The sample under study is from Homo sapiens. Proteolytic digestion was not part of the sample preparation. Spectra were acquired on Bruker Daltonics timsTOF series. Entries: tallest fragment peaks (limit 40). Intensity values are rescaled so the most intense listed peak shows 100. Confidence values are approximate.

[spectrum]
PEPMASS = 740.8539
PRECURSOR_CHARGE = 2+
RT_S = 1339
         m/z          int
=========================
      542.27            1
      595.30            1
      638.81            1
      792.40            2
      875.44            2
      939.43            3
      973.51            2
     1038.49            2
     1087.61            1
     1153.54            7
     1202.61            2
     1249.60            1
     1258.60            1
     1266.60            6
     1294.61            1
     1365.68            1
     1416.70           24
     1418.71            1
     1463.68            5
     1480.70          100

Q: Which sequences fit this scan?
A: DVIDVM[Oxidation]KRSESW
Match probability: 99%

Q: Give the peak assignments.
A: [(542.27, "b5"), (595.30, "b10++"), (638.81, "b11++"), (792.40, "y6"), (875.44, "y7-CH4SO"), (939.43, "y7"), (973.51, "b8"), (1038.49, "y8"), (1153.54, "y9"), (1202.61, "y10-CH4SO"), (1249.60, "y10-NH3"), (1258.60, "b11-H2O"), (1266.60, "y10"), (1365.68, "y11"), (1480.70, "precursor")]

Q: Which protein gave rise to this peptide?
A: E3 ubiquitin-protein ligase TRIM22 (TRIM22, Q8IYM9), residues 251 to 262.

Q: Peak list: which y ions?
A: y6, y7, y8, y9, y10 and y11.

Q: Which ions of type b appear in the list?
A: b5, b8, b10 and b11.